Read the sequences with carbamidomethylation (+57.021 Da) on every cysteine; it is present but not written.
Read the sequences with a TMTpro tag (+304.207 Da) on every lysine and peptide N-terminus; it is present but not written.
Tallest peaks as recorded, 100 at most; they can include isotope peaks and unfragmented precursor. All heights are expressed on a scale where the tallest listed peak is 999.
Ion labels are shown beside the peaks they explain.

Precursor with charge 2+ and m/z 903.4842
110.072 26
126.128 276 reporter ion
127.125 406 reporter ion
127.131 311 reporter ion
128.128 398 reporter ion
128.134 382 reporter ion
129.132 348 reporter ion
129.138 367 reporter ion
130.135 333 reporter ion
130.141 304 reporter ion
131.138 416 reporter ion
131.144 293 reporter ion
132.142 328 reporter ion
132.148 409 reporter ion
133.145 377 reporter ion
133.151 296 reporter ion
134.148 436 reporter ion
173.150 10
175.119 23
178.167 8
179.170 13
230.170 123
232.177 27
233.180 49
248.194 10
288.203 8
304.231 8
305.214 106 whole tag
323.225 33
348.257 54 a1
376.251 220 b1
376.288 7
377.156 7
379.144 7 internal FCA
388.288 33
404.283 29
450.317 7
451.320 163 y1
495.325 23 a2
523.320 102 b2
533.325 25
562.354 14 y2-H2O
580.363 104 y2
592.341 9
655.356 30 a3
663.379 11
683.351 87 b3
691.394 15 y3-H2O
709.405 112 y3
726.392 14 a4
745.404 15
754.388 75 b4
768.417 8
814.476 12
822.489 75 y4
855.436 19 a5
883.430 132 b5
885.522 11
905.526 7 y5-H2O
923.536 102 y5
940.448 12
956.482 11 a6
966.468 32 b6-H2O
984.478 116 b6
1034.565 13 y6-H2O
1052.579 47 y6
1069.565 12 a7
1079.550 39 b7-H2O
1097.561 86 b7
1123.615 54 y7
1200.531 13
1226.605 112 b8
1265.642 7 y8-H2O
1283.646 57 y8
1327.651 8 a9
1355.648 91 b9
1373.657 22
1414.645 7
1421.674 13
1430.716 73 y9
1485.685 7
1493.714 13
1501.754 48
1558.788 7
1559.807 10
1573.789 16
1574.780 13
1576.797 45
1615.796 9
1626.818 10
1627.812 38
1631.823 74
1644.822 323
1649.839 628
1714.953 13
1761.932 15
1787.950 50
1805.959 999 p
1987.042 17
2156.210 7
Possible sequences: {"AFCAETLEEK": 0.99}
Modifications: only the fixed ones; Calculated mass: 1804.9526 Da; Precursor mass error: +0.7 ppm; Matched intensity: 82%; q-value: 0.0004; From protein: Beta-arrestin-1 (LOC103067114, A0A9F2R8S3); Location: 205-214; Precursor neutral mass: 1804.954 Da

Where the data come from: The origin of the sample is Python bivittatus. Conditions of this sample: material: heart ventricle tissue; mixed: pooled feeding timepoints (TMT multiplex). Digestion of the proteins employed trypsin. The mass spectrometer used for acquisition was Q Exactive HF-X. Note that fragments of known charge are reported as if singly charged.